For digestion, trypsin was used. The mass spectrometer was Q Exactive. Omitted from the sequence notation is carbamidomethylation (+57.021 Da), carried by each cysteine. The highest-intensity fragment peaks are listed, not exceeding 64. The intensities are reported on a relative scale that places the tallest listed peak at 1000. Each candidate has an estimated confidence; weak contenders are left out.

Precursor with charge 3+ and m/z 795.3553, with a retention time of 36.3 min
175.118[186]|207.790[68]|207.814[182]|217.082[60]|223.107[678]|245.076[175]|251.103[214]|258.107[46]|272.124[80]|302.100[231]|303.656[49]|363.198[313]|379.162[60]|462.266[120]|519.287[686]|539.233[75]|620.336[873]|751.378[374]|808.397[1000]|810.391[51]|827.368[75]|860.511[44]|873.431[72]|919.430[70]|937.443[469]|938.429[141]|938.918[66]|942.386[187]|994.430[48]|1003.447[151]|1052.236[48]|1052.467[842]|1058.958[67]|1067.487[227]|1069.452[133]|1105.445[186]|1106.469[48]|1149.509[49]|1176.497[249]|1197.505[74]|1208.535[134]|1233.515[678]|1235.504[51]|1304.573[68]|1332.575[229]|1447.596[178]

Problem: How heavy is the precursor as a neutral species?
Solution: 2383.044 Da, where the mass equals 3 times (m/z − 1.00728).

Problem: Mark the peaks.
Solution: y_1 +R (175.118); y_3 +ST (363.198); y_4 +V (462.266); y_5 +G (519.287); y_6 +T (620.336); y_7 +M (751.378); y_8 +G (808.397); y_9 +E (937.443); y_10 +D (1052.467); y_17^2 (938.918); y_18^2 +E (1003.447); y_19^2 +Q (1067.487); b_2 +SY (251.103); b_3 +Q (379.162); b_6 +EYR (827.368); b_7 +D (942.386); b_8 +Y (1105.445); b_9 +A (1176.497); b_10 +G (1233.515); b_11 +V (1332.575); b_12 +D (1447.596); y_9-18 (919.430); y_18-18^2 (994.430); y_19-17^2 (1058.958); a_2 (223.107); internal DE-28 (217.082); internal DE (245.076); internal QE (258.107); internal GVD (272.124); internal DEG (302.100)

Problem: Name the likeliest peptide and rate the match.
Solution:
#1 SYQEYRDYAGVDEGMTGVSTR [0.99]

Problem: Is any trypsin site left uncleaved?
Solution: Yes, 1; the enzyme did not cut after R6.